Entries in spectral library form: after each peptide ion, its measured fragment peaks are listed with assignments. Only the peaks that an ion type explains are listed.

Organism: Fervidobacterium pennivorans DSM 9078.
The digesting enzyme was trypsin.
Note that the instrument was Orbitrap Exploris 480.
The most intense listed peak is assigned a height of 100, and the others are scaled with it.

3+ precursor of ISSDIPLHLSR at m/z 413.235
(173.128, 26.0)(a2+) (175.119, 18.5)(y1+) (201.123, 19.5)(b2+) (256.651, 12.0)(y4++) (272.088, 20.0)(SSD-H2O internal) (290.098, 33.7)(SSD internal)
(361.719, 32.1)(y6++) (375.235, 9.2)(y3+) (512.293, 19.3)(y4+) (625.379, 10.9)(y5+) (722.430, 100.0)(y6+)
Estimated confidence: near certain